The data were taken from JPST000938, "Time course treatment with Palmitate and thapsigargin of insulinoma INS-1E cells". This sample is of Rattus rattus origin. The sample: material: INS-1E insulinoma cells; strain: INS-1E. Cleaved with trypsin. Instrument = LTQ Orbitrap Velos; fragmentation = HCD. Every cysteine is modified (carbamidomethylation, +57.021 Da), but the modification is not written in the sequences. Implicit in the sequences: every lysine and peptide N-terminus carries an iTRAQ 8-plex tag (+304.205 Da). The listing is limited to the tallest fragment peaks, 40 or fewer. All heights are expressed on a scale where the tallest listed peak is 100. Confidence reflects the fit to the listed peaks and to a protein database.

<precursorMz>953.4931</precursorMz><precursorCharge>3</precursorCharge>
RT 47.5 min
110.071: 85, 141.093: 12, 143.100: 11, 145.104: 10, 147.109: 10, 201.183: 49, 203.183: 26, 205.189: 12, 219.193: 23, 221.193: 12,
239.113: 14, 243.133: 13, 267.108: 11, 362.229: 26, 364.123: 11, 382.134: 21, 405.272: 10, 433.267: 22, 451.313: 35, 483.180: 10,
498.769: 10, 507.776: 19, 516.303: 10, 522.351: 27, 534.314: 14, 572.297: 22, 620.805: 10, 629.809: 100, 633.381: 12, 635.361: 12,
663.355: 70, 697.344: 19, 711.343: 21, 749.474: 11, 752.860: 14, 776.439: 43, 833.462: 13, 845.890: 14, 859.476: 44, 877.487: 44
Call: GATELTHEDYM[Oxidation]EGILEVQAK [0.99]
PTMs: oxidation on M11
Calculated monoisotopic mass: 2857.4629 Da
Precursor error: -1.9 ppm
Bonds covered: 13 of 19
Interpreted peaks:
110.071: 85 "immonium H", 141.093: 12 "?", 143.100: 11 "?", 145.104: 10 "?", 147.109: 10 "?", 201.183: 49 "?", 203.183: 26 "?", 205.189: 12 "?", 219.193: 23 "?", 221.193: 12 "?",
239.113: 14 "int TH", 243.133: 13 "int EL", 267.108: 11 "int HE", 362.229: 26 "b1", 364.123: 11 "int HED-H2O", 382.134: 21 "int HED", 405.272: 10 "a2", 433.267: 22 "b2", 451.313: 35 "y1", 483.180: 10 "int THED",
498.769: 10 "b7-H2O++", 507.776: 19 "b7++", 516.303: 10 "b3-H2O", 522.351: 27 "y2", 534.314: 14 "b3", 572.297: 22 "b8++", 620.805: 10 "b9-H2O++", 629.809: 100 "b9++", 633.381: 12 "y3-NH3", 635.361: 12 "a4",
663.355: 70 "b4", 697.344: 19 "?", 711.343: 21 "b10++", 749.474: 11 "y4", 752.860: 14 "?", 776.439: 43 "b5", 833.462: 13 "?", 845.890: 14 "?", 859.476: 44 "b6-H2O", 877.487: 44 "b6"